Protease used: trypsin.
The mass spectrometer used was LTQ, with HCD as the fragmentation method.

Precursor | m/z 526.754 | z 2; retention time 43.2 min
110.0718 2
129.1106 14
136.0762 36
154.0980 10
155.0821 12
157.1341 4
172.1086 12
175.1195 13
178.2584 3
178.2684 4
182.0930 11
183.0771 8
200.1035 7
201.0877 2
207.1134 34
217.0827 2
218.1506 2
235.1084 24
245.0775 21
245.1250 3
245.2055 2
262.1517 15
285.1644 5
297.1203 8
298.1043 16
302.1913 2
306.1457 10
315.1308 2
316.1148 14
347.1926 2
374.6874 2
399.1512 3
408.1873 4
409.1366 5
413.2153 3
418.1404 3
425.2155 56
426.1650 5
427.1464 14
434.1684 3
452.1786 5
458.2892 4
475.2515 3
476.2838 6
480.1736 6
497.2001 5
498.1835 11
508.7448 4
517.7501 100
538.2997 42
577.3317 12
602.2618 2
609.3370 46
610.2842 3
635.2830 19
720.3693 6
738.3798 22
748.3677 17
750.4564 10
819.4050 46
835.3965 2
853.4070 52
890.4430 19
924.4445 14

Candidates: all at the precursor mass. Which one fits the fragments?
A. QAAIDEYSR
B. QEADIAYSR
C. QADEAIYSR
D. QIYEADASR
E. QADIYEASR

The answer is C. Count of matched b and y ions: 6 for A, 5 for B, 10 for C, 3 for D and 7 for E.

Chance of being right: 99%
Peak identities: 136.08: Imm-Y | 172.11: a2 | 175.12: y1 | 182.09: b2-18 | 183.08: b2-17 | 200.10: b2 | 201.09: int. EA | 217.08: int. DE-28 | 245.08: int. DE | 245.13: y2-17 | 262.15: y2 | 297.12: b3-18 | 298.10: b3-17 | 315.13: b3 | 316.11: int. ADE | 408.19: y3-17 | 425.22: y3 | 426.17: b4-18 | 427.15: b4-17 | 497.20: b5-18 | 498.18: b5-17 | 517.75: precursor-18^2 | 538.30: y4 | 609.34: y5 | 610.28: b6-18 | 720.37: y6-18 | 738.38: y6 | 835.40: y7-18 | 853.41: y7 | 924.44: y8
Probable co-eluting peptide: YAALC(cam)QEAK, 2+, precursor 527.26. Ions: 218.15: y2 | 235.11: b2 | 306.15: b3 | 347.19: y3 | 475.25: y4 | 635.28: y5 | 748.37: y6 | 819.41: y7 | 890.44: y8